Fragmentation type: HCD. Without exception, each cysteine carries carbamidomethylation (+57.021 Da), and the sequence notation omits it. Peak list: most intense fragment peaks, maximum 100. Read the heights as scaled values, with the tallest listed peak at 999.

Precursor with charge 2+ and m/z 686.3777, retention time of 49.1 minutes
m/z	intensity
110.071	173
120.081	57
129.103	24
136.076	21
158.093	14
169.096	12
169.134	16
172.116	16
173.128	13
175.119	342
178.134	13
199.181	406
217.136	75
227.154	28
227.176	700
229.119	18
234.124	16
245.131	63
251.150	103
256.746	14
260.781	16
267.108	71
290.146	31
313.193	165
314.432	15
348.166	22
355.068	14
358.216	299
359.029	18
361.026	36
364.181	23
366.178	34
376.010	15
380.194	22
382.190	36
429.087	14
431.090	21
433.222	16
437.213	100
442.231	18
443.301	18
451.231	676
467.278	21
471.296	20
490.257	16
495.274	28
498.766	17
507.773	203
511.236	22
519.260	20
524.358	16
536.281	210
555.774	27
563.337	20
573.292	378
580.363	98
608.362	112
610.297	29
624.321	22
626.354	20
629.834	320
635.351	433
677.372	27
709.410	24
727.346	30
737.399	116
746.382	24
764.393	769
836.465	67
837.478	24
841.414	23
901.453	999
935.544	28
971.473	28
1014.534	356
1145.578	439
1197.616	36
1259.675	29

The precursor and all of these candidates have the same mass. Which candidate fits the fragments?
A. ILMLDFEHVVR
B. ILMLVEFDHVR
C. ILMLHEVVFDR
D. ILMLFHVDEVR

Answer: C (ILMLHEVVFDR).

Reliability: confident
Fragment assignments: 175.119: y1; 290.146: y2; 437.213: y3; 536.281: y4; 635.351: y5; 764.393: y6; 901.453: y7; 451.231: y7++; 1014.534: y8; 507.773: y8++; 1145.578: y9; 573.292: y9++; 629.834: y10++; 227.176: b2; 358.216: b3; 471.296: b4; 608.362: b5; 737.399: b6; 836.465: b7; 935.544: b8; 158.093: y1-NH3; 519.260: y4-NH3; 746.382: y6-H2O; 498.766: y8-H2O++; 199.181: a2; 580.363: a5; 709.410: a6; 677.372: p-H2O++; 217.136: internal-LM-CO; 229.119: internal-EV; 245.131: internal-LM; 251.150: internal-LH; 267.108: internal-HE; 348.166: internal-HEV-H2O; 366.178: internal-HEV; 380.194: internal-LHE; 382.190: internal-MLH; 495.274: internal-LMLH; 511.236: internal-MLHE; 110.071: imm H; 120.081: imm F